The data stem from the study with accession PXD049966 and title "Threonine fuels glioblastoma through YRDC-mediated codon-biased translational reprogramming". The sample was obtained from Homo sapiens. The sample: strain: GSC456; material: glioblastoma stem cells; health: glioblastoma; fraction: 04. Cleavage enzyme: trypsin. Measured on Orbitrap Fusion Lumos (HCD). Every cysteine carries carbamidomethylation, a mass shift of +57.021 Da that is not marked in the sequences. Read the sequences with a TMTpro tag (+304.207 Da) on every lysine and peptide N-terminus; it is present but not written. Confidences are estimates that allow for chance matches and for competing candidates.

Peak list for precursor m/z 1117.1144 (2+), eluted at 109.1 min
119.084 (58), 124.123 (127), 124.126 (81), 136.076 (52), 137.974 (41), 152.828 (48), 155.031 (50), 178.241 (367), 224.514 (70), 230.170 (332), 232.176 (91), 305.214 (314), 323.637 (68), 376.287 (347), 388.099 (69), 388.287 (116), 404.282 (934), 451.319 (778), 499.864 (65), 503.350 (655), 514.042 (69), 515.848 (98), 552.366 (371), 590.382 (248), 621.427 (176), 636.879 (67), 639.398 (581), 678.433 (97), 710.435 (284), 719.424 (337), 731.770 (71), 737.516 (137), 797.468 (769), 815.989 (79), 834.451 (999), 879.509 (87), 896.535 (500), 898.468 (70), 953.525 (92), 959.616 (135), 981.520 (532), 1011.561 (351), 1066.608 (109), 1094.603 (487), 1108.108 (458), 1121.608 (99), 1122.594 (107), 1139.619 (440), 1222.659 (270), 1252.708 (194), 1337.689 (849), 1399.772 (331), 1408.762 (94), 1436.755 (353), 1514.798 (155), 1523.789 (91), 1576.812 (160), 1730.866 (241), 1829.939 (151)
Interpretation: VVSEDFLQDVSASTK (firm)
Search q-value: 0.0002
Protein: Poly [ADP-ribose] polymerase 1 (PARP1, P09874)
Organism: Homo sapiens
Observed mass: 2232.214 Da
Order not shown by the fragments: none
Fragment assignments: 834.451 = b5 | 404.282 = b1 | 1337.689 = b9 | 451.319 = y1 | 797.468 = y5 | 503.350 = b2 | 639.398 = y3 | 981.520 = b6 | 896.535 = y6 | 1094.603 = b7 | 1108.108 = parent-H2O^2 | 1139.619 = y8 | 552.366 = y2 | 1436.755 = b10 | 1011.561 = y7 | 376.287 = a1 | 719.424 = b4 | 1399.772 = y10 | 305.214 = cleaved tag | 710.435 = y4 | 1222.659 = b8 | 590.382 = b3 | 1730.866 = y13 | 1252.708 = y9 | 1576.812 = b12-H2O | 1514.798 = y11 | 1829.939 = y14 | 1066.608 = a7 | 1122.594 = y8-NH3 | 1121.608 = y8-H2O | 1408.762 = a10 | 953.525 = a6 | 1523.789 = b11 | 879.509 = y6-NH3